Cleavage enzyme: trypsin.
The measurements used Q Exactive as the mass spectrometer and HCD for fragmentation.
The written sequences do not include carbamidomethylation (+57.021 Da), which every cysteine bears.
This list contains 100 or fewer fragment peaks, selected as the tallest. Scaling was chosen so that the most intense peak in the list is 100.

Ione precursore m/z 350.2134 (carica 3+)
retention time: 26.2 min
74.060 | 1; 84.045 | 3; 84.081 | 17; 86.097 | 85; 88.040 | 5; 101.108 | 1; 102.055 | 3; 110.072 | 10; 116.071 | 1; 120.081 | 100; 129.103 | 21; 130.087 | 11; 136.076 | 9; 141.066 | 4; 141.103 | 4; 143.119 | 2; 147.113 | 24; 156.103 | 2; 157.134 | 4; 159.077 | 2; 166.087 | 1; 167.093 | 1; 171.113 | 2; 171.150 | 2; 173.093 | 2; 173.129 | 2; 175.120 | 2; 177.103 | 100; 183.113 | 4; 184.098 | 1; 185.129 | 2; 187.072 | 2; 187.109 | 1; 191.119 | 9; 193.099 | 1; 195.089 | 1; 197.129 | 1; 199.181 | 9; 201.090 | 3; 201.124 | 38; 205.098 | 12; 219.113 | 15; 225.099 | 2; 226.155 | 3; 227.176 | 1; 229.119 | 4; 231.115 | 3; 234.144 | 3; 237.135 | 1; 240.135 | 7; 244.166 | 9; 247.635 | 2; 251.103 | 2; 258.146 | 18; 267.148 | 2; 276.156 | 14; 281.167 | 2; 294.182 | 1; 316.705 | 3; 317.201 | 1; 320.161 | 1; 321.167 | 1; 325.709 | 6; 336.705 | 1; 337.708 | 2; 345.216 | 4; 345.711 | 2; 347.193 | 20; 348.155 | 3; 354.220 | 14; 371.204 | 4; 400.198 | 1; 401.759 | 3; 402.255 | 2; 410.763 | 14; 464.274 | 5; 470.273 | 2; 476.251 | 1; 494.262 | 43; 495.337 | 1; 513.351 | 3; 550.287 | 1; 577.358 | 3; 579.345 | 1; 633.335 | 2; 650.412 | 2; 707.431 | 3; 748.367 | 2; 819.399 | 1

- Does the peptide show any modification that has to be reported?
  Negative.

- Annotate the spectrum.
  y1++ = 74.060; imm K-NH3 = 84.081; imm L/I = 86.097; a1+ = 88.040; imm K = 101.108; imm H = 110.072; y1-H2O+ = 129.103; y1-NH3+ = 130.087; y1+ = 147.113; a2+ = 201.124; y2-H2O+ = 226.155; b2+ = 229.119; y2+ = 244.166; y5++ = 325.709; y6++ = 354.220; y7++ = 410.763; int(LGHR) = 464.274; y4+ = 513.351; y5+ = 650.412; y6+ = 707.431

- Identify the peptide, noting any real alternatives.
  DLLGHRLPK
Reliability: firm